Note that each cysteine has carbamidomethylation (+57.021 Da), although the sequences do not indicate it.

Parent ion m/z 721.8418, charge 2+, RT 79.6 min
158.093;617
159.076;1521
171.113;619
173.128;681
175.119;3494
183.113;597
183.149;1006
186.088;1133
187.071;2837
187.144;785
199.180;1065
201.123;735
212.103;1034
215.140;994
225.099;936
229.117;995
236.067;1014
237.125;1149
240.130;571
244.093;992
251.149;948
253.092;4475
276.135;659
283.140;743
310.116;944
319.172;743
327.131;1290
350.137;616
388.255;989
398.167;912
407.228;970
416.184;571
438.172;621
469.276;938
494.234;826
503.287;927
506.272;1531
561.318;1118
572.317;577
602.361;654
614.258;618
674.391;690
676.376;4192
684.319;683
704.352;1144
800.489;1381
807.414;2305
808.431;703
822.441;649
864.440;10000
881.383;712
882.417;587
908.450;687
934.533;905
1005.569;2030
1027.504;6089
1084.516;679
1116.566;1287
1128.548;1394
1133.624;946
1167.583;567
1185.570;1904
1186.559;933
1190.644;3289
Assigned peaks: 158.093 -> y1-NH3, 159.076 -> a2, 171.113 -> int. GI, 173.128 -> int. TV-CO, 175.119 -> y1, 183.113 -> int. TV-H2O, 187.071 -> b2, 201.123 -> int. TV, 244.093 -> int. DAG, 398.167 -> b5-H2O, 416.184 -> b5, 506.272 -> y4, 676.376 -> y6, 807.414 -> y7, 864.440 -> y8, 1027.504 -> y9, 1128.548 -> y10, 1167.583 -> y11-H2O, 1185.570 -> y11
Top hit: ADAGTYGMGIMTVR
Assignment confidence: firm
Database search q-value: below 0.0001 | Protein match: Glutamate-cysteine ligase (gshA, Q1LRU8) | Position in protein: 286-299 | Taxon: Cupriavidus metallidurans | Precursor neutral mass: 1441.669 Da

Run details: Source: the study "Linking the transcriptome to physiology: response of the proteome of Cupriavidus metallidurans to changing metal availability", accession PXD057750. Sample species: Cupriavidus metallidurans CH34. Cleavage enzyme: trypsin. The instrument in this experiment was Orbitrap Exploris 480; ions were fragmented by HCD.